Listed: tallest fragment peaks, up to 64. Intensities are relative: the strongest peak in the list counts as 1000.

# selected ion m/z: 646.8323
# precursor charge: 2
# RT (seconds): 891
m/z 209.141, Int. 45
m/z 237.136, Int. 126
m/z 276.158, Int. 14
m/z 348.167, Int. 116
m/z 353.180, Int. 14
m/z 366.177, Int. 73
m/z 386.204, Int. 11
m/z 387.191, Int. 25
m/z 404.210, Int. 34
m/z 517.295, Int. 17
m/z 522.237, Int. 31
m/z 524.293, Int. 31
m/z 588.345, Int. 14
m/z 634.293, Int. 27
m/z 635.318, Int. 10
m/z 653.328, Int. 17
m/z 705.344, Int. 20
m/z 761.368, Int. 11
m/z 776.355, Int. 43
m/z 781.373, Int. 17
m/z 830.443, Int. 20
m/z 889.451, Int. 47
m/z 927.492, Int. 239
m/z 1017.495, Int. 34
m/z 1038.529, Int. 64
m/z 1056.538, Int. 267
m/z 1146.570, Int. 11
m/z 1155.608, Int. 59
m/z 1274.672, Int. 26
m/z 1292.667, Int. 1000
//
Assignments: {"276.158": "y2 +EK", "404.210": "y3 +Q", "517.295": "y4 +I", "588.345": "y5 +A", "830.443": "y8 +GNA", "927.492": "y9 +P", "1056.538": "y10 +E", "1155.608": "y11 +V", "237.136": "b2 +HV", "366.177": "b3 +E", "634.293": "b6 +PGN", "705.344": "b7 +A", "776.355": "b8 +A", "889.451": "b9 +I", "1017.495": "b10 +Q", "1146.570": "b11 +E", "386.204": "y3-H2O", "387.191": "y3-NH3", "1038.529": "y10-H2O", "348.167": "b3-H2O", "209.141": "a2", "1292.667": "prec"}
Best hit: HVEPGNAAIQEK - 99%
Mods: none
Explained intensity: 94%
Backbone bonds with an ion: 10 of 11
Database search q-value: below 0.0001
Stretches of unproven order: G5-N6

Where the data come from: The peptides come from proteins digested with trypsin.